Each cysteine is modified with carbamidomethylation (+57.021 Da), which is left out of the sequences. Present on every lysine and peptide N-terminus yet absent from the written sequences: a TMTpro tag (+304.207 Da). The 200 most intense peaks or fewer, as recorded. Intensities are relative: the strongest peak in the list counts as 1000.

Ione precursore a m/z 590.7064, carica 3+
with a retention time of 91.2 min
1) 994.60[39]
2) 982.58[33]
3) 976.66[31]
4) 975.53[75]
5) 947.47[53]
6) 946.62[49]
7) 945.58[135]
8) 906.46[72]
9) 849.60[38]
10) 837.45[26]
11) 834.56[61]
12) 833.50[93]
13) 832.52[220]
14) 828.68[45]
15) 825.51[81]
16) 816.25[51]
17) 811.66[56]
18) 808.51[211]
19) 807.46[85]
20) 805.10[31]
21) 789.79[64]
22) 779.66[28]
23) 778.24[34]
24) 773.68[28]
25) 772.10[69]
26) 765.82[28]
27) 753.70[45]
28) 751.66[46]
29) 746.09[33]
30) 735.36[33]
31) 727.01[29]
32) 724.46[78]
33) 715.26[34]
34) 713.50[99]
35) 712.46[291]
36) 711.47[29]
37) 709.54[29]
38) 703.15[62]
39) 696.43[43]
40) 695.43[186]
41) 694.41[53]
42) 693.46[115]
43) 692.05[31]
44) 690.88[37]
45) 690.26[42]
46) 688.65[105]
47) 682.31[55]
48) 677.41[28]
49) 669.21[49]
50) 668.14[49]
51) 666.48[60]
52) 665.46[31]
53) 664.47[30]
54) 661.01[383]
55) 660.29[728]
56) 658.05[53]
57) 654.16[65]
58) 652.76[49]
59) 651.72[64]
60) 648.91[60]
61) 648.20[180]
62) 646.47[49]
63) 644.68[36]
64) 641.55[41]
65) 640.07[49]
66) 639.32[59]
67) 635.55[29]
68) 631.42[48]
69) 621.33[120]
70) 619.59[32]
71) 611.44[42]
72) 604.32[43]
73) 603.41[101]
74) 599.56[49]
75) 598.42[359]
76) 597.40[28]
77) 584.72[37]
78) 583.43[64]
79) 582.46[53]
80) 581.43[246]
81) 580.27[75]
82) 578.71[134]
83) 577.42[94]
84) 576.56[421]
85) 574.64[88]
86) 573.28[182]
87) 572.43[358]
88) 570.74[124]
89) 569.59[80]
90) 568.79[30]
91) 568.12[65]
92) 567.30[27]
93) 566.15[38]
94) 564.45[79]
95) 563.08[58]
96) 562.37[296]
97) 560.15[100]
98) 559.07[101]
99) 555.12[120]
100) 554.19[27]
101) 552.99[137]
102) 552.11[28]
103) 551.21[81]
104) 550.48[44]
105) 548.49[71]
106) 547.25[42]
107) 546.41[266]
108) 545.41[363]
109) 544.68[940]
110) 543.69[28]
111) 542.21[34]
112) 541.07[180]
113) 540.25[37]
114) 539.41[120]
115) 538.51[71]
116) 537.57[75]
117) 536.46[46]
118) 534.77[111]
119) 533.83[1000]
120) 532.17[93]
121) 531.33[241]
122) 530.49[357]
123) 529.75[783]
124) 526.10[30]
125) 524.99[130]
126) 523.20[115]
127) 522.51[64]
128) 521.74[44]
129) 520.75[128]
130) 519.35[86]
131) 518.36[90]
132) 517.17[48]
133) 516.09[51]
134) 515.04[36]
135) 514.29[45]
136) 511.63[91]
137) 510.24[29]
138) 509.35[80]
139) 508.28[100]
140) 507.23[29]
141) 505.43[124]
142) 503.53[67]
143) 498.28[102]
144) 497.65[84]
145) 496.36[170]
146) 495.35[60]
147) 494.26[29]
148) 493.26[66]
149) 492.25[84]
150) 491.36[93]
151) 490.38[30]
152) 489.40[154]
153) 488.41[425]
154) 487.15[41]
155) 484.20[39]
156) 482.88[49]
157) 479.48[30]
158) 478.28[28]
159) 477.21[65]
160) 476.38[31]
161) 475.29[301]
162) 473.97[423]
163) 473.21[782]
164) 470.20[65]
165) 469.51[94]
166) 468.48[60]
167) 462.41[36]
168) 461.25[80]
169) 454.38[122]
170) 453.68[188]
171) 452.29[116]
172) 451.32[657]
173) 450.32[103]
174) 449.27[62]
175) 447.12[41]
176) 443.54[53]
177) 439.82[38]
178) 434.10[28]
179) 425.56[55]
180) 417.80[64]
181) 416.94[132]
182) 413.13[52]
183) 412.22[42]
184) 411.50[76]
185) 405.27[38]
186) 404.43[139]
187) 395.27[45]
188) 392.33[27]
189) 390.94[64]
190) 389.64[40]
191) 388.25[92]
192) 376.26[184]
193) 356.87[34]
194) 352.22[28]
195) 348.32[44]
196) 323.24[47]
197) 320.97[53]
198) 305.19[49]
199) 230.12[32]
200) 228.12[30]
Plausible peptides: {"TLALEIINFK": "99%"}
Mods: only the fixed ones
Calculated mass: 1769.0948 Da
Matched intensity: 29%
Source protein: Poly [ADP-ribose] polymerase tankyrase-1 (TNKS, O95271)
Taxon: Homo sapiens
Neutral mass: 1769.097 Da
Annotated peaks: y1 +K (451.32), y2 +F (598.42), y3 +N (712.46), y4 +I (825.51), b5 (832.52), b5^2 (416.94), b6 +I (945.58), b6^2 (473.21), b7^2 +I (529.75), b9^2 +NF (660.29), y2-NH3 (581.43), y3-NH3 (695.43), y4-NH3 (808.51), b3-H2O (572.43), a2 (491.36), a3 (562.37), y1 13C (452.29), b3-H2O 13C (573.28), y2-NH3 13C (582.46), y2 13C (599.56), y3-NH3 13C (696.43), y3 13C (713.50), b5 13C (833.50), b6 13C (946.62)

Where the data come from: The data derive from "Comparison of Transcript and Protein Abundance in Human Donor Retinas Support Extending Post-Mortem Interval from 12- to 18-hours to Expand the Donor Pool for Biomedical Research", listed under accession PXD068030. Species of origin: Homo sapiens. Conditions of this sample: material: retina (macular punch inferior to fovea); mixed in multiplex: post-mortem interval 12 h and 18 h, 7 donors; fraction: high pH fraction 34% acetonitrile. Proteins were cut into peptides with trypsin. MS/MS on Orbitrap Eclipse, fragmentation by CID. Fragment m/z values are accurate only to about 0.5.